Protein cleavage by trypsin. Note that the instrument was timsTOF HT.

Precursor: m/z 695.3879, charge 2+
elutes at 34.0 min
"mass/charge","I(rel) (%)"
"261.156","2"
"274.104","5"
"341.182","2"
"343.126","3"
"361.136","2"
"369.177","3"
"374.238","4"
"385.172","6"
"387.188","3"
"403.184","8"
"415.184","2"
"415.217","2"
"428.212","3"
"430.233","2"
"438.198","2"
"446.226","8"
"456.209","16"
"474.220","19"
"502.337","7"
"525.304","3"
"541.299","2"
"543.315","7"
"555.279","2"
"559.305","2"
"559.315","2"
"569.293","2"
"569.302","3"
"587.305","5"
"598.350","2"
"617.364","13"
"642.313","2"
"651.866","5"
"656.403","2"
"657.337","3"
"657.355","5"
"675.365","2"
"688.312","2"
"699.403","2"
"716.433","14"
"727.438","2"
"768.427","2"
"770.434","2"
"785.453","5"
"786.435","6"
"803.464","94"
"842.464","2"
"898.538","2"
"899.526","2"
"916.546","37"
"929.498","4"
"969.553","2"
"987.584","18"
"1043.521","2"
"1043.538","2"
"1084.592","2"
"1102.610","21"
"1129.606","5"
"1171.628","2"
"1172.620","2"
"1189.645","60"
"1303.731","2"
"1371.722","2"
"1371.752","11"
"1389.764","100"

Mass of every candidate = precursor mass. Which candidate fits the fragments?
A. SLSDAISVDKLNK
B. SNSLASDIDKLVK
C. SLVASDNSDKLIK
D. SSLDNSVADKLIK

A (SLSDAISVDKLNK). Matched b and y fragment ions: 15 for A, 1 for B, 2 for C and 4 for D.

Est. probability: 0.99
Peak labels: parent at 1389.764, y_7 at 803.464, y_11 at 1189.645, y_8 at 916.546, y_10 at 1102.610, b_5 at 474.220, y_9 at 987.584, b_5-H2O at 456.209, y_6 at 716.433, y_5 at 617.364, b_4 at 403.184, a_5 at 446.226, y_4 at 502.337, y_7-NH3 at 786.435, b_4-H2O at 385.172, y_7-H2O at 785.453, SDA internal at 274.104, y_12^2 at 651.866, b_11 at 1129.606, b_6 at 587.305, y_3 at 374.238, LSDA internal at 387.188, y_2 at 261.156, b_6-H2O at 569.293, y_8-NH3 at 899.526, SVDK internal at 430.233, y_8-H2O at 898.538, y_6-NH3 at 699.403, y_11-NH3 at 1172.620, y_11-H2O at 1171.628, y_10-H2O at 1084.592, ISVD internal at 415.217